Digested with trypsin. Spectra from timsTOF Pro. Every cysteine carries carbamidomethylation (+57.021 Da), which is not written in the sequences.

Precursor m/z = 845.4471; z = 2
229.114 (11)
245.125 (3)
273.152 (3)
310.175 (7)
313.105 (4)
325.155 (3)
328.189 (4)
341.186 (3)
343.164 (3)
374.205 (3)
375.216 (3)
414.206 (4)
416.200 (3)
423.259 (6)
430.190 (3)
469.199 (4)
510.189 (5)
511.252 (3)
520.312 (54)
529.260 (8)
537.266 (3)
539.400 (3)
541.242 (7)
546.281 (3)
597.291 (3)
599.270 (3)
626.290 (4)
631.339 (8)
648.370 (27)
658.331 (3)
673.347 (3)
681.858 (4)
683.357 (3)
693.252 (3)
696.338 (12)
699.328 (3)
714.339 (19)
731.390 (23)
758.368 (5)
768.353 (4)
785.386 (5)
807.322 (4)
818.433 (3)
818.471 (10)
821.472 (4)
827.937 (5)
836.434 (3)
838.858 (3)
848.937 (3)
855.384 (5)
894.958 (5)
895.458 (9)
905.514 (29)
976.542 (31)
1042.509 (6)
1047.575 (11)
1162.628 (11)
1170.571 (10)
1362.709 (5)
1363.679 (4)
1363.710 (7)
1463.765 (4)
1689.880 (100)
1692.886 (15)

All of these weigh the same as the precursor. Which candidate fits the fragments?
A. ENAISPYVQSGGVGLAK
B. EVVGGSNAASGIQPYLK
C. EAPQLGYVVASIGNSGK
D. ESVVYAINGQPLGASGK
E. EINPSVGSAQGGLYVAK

Final answer: B, EVVGGSNAASGIQPYLK. Matches (b and y ions) = 0 for A, 16 for B, 0 for C, 0 for D and 0 for E.

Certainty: 0.99
Peak labels: [(310.175, "b3-H2O"), (328.189, "b3"), (374.205, "internal-PYL"), (423.259, "y3"), (511.252, "b6-H2O"), (520.312, "y4"), (529.260, "b6"), (626.290, "b7-NH3"), (631.339, "y5-NH3"), (648.370, "y5"), (673.347, "y14-NH3 2+"), (681.858, "y14 2+"), (696.338, "b8-H2O"), (714.339, "b8"), (731.390, "y15 2+"), (768.353, "b9-NH3"), (785.386, "b9"), (818.471, "y7"), (836.434, "precursor-H2O 2+"), (855.384, "b10-NH3"), (905.514, "y8"), (976.542, "y9"), (1042.509, "b12"), (1047.575, "y10"), (1170.571, "b13"), (1362.709, "y14"), (1363.710, "y14 isotope"), (1689.880, "precursor")]